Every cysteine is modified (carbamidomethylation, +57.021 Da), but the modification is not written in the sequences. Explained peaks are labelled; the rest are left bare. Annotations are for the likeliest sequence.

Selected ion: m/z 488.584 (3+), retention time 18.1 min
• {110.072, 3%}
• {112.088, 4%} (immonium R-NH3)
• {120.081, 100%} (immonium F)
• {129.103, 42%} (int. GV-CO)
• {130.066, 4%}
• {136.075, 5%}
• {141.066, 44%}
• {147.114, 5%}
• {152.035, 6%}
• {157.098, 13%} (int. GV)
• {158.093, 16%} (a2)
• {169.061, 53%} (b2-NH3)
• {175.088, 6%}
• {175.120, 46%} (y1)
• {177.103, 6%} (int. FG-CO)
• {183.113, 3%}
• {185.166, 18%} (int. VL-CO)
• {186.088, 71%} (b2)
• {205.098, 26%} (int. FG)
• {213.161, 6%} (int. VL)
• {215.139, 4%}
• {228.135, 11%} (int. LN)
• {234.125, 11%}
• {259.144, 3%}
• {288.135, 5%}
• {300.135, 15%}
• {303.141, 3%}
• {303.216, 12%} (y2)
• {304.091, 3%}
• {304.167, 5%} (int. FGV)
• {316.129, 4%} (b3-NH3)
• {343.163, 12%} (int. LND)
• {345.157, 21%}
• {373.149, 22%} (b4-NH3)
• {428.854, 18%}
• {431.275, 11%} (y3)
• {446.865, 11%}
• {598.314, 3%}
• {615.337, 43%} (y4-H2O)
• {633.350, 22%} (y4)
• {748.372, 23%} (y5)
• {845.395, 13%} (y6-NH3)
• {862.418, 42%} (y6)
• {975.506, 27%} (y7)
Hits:
#1 ANFGVLNDW(ox)QKR (prob. 0.90)
Theoretical neutral mass: 1462.7317 Da; Share of listed intensity explained: 79%; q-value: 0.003; Source protein: Scleritin (I1VRM5); Measured neutral mass: 1462.730 Da; Residues whose order the peaks leave open: A1-N2, F3-V5

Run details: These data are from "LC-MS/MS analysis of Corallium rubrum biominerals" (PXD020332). organism=Corallium rubrum. Experimental condition: material: sclerites; extract: insoluble organic matrix (acetic acid insoluble); setting: aquarium-cultured colonies, 18 °C seawater. Digestion was done with trypsin. What were the spectra measured on? Q Exactive HF.